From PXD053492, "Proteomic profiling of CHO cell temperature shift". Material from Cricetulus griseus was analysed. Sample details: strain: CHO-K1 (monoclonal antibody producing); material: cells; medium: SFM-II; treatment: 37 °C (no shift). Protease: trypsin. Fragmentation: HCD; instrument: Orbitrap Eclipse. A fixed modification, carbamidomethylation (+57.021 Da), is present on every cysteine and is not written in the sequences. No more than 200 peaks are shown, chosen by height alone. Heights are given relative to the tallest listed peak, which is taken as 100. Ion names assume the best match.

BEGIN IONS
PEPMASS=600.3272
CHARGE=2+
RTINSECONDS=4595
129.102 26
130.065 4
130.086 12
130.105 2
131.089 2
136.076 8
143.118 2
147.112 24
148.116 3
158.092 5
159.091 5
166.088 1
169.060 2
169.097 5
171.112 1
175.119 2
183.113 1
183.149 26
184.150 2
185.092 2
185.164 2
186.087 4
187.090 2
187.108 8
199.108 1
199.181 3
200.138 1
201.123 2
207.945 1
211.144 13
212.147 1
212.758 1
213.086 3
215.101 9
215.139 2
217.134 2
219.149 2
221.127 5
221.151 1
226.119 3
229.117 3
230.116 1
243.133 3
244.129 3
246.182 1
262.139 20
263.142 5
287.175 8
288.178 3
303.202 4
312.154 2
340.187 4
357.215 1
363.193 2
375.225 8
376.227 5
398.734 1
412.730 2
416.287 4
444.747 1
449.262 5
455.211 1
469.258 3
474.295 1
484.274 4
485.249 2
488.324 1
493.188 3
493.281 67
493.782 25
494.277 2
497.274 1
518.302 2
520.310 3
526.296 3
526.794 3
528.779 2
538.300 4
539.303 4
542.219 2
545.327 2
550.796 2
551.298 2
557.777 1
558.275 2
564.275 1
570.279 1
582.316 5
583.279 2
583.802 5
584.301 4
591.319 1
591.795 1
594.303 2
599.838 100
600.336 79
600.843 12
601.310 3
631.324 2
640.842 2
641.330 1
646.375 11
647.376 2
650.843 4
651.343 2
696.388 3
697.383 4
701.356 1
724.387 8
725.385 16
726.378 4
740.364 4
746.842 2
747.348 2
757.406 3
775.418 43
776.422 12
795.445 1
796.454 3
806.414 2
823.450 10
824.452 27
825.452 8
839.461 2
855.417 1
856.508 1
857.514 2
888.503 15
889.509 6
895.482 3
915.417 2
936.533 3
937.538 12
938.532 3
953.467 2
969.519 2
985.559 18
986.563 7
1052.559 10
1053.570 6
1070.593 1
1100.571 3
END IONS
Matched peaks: y1 147.112; y2 246.182; y3 303.202; y4 416.287; y5 545.327; y6 646.375; y7 775.418; y8 888.503; y8(2+) 444.747; y9 985.559; y9(2+) 493.281; y10 1100.571; y10(2+) 550.796; b2 215.101; b3 312.154; y1-H2O 129.102; y1-NH3 130.086; y7-H2O 757.406; y9-H2O(2+) 484.274; a2 187.108; precursor-H2O(2+) 591.319; int PIE 340.187; int DPIE 455.211; int PIETE 570.279; y1-H2O isotope 130.105; y1-NH3 isotope 131.089; y1 isotope 148.116; y9(2+) isotope 493.782; y10(2+) isotope 551.298; y6 isotope 647.376; y7 isotope 776.422; y8 isotope 889.509; y9 isotope 986.563
Call: VDPIETELGVK
Probability: 99%
Modifications: none
Elemental formula: C53H90N12O19
Precursor mass error: -3.9 ppm
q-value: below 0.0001
Measured neutral mass: 1198.640 Da